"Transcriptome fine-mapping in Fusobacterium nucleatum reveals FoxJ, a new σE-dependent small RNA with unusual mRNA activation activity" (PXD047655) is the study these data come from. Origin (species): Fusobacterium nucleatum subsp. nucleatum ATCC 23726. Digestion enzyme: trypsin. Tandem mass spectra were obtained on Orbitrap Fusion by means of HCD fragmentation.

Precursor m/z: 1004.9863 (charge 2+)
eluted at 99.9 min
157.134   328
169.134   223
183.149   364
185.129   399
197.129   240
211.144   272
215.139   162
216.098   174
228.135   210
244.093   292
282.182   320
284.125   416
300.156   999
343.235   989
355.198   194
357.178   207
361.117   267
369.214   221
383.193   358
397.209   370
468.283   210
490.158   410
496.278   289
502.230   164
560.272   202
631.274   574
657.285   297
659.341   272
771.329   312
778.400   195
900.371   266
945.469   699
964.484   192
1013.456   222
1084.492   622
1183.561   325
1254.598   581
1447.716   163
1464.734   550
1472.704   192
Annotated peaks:
ion	m/z
y_5	657.285
y_6	771.329
y_7	900.371
y_8	1013.456
y_9	1084.492
y_10	1183.561
y_11	1254.598
y_13	1464.734
b_2	185.129
b_3	300.156
y_13-NH3	1447.716
a_2	157.134
int(PIA)	282.182
int(LEN)	357.178
int(DMN)	361.117
Candidate: ALDMNPIAVALENHEDEK
Confidence: high
Modified residues: none
Precursor error: +0.4 ppm
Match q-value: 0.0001
Protein match: Pyruvate synthase (nifJ, D5RDA3)
Species: Fusobacterium nucleatum